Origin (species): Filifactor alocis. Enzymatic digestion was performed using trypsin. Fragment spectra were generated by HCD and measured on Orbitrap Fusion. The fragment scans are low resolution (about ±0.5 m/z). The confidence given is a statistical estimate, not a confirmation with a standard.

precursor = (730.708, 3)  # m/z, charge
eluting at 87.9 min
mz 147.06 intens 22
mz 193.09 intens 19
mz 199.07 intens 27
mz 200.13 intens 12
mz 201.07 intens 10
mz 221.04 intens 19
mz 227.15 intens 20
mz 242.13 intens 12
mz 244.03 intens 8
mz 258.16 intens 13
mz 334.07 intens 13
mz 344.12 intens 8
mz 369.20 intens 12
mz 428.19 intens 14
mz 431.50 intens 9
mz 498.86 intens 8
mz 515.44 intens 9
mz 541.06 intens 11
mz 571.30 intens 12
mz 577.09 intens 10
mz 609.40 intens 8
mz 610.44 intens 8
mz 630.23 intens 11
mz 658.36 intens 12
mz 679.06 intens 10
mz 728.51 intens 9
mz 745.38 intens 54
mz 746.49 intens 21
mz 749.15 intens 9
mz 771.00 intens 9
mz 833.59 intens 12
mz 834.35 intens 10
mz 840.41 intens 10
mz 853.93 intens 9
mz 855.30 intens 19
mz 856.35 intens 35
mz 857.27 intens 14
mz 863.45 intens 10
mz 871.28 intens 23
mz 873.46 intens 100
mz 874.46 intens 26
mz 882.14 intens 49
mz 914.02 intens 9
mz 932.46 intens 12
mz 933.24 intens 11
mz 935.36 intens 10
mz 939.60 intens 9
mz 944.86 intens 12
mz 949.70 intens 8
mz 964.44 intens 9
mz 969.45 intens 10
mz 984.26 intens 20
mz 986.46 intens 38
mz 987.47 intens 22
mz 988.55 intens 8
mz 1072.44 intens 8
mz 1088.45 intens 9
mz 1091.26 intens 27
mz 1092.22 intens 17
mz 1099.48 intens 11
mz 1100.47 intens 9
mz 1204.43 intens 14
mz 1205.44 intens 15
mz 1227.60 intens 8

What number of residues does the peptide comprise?
Number of residues: 20.

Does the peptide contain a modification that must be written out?
No modification to report.

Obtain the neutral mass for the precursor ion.
M = (m/z − 1.00728) × 3 = 2189.102 Da.

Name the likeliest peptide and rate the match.
  GYIDQEGAEQIIQSNLNAVK (99%)

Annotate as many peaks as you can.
[(147.06, "y1+"), (193.09, "a2+"), (221.04, "b2+"), (334.07, "b3+"), (658.36, "y6+"), (679.06, "y12++"), (745.38, "y7+"), (746.49, "y7+ M+1"), (856.35, "y8-NH3+"), (857.27, "y8-NH3+ M+1"), (871.28, "y16++ or b16-H2O++"), (873.46, "y8+"), (874.46, "y8+ M+1"), (935.36, "a9+"), (969.45, "y9-NH3+"), (986.46, "y9+"), (987.47, "y9+ M+1"), (1099.48, "y10+"), (1100.47, "y10+ M+1"), (1204.43, "b11+"), (1227.60, "y11+")]